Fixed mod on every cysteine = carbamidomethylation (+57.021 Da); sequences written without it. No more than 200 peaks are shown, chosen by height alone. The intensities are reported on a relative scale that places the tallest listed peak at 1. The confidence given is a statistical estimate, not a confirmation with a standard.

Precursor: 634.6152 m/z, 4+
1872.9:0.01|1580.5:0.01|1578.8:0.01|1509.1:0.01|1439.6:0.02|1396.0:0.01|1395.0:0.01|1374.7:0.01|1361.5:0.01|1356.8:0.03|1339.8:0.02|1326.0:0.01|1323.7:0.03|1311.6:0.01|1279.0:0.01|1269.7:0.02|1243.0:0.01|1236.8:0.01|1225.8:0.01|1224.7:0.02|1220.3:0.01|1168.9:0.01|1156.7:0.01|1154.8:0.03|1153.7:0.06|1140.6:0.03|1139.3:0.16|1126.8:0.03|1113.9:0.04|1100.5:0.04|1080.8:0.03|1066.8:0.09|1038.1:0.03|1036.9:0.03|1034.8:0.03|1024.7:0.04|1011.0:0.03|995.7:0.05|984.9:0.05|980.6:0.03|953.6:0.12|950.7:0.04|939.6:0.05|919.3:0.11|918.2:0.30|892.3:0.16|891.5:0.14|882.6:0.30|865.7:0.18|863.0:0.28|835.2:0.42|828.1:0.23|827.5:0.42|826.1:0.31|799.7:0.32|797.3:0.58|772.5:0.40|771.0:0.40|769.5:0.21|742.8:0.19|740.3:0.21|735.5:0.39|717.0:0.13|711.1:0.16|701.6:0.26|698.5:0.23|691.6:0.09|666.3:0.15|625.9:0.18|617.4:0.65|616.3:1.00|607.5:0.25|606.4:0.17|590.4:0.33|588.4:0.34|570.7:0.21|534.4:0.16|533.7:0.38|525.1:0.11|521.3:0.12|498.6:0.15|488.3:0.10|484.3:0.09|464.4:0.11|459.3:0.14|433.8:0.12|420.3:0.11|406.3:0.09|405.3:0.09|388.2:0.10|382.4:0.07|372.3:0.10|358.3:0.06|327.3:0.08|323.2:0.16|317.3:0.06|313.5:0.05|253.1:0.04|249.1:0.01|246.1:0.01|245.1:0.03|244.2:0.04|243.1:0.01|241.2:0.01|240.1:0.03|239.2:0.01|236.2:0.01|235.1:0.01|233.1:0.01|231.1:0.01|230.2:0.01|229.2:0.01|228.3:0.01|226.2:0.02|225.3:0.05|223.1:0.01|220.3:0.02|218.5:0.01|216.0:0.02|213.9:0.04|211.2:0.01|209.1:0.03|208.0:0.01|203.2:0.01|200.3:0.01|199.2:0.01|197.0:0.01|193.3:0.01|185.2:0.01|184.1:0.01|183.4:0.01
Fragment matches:
y16^2: 827.5
y15^2: 771.0
y8: 772.5
y14^2: 735.5
b10^2: 533.7
y6: 588.4
b11^2: 590.4
b15^2: 826.1
b8 or b16^2: 882.6
b17^2: 918.2
y17^2: 863.0
y7: 701.6
b6: 698.5
b9^2: 498.6
y5: 459.3
y4: 388.2
b10: 1066.8
b3: 327.3
y3: 317.3
b9: 995.7
y11: 1113.9
y13: 1356.8
y12-18: 1224.7
y12-18 isotope: 1225.8
Proposed peptides: {"KVVQDQIALAINEEVLALEAAGIK": "99%"}
Modifications: none; Formula: C113H195N29O36; Calculated monoisotopic mass: 2534.4320 Da; Mass error: -0.1 ppm; Share of listed intensity explained: 37%; Cleavages seen: 15 of 23; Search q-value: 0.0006; Protein: 5-methyltetrahydropteroyltriglutamate--homocysteine methyltransferase (metE, A6QE38); Location: 560-583; Species: Staphylococcus aureus; Neutral mass: 2534.432 Da

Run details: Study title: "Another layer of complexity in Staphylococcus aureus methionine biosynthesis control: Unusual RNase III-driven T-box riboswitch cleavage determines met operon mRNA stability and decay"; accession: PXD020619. Source species: Staphylococcus aureus subsp. aureus str. Newman. Recorded for this sample: strain: Newman; material: cells; medium: chemically defined medium without methionine; treatment: methionine addition after methionine deprivation; dose: 10 mM methionine. Protease: trypsin. The fragment scans are low resolution (about ±0.5 m/z).